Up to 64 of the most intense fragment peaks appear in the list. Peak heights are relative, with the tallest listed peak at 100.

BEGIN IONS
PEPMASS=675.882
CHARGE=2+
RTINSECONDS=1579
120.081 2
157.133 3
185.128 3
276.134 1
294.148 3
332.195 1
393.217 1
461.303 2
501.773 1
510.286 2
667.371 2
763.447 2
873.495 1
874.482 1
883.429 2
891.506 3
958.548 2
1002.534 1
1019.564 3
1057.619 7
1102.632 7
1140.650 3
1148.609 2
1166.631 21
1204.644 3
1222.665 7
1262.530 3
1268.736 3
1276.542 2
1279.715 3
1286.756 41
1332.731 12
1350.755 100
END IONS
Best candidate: AIFQQNKKVM(ox)K
Assignment confidence: high
Next best: none
Intensity explained: 69%
Bond coverage: 8 of 10
Measured neutral mass: 1349.749 Da
Fragment assignments:
294.15  y2
393.22  y3
763.45  y6
891.51  y7
1019.56  y8
510.29  y8²⁺
1166.63  y9
1279.72  y10
185.13  b2
332.20  b3
958.55  b8
1057.62  b9
1204.64  b10
874.48  y7-NH3
1002.53  y8-NH3
501.77  y8-NH3²⁺
1102.63  y9-CH4SO
1140.65  b10-CH4SO
157.13  a2
667.37  precursor-NH3²⁺
1350.76  precursor
120.08  immonium F

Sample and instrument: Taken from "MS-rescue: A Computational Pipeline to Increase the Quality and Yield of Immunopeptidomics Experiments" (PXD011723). Organism: Homo sapiens. The sample: strain: Jurkat; material: cells; health: T-cell acute lymphoblastic leukemia; treatment: lysis with sodium deoxycholate; dose: 0.25% (w/v); extract: HLA class I immunoprecipitation (W6/32); fraction: pooled even fractions. Protease digestion: not performed. Which instrument? Orbitrap Fusion Lumos.